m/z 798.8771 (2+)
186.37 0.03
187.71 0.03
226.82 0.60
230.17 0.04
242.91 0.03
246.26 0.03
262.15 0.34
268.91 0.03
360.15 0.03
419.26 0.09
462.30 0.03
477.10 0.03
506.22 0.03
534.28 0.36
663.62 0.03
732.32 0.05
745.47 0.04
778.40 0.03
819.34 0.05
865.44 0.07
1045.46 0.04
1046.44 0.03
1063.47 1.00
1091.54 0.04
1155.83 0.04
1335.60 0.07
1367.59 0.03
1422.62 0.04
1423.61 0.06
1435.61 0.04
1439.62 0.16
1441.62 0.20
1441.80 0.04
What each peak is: 262.15 -> y2 | 360.15 -> y3-NH3 | 419.26 -> b1 | 506.22 -> y4 | 534.28 -> b2 | 732.32 -> y6 | 778.40 -> b4 | 819.34 -> y7 | 865.44 -> b5 | 1045.46 -> y9-H2O | 1046.44 -> y9-NH3 | 1063.47 -> y9 | 1091.54 -> b7 | 1335.60 -> b9 | 1422.62 -> b10
Proposed sequence: (tmtpro)-NDPFSPEEDSR - 0.99
Modified residues: a TMTpro tag on the N-terminus; Molecular formula: C61[13C]7H102N16[15N]2O26; Error: +0.5 ppm; Explained intensity: 61%; Cleavages seen: 7 of 10; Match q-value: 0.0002; Measured neutral mass: 1595.740 Da; Order taken from the database: P3-F4, P6-E7, E8-D9

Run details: The proteins were cleaved with trypsin. Spectrometer: Orbitrap Fusion Lumos.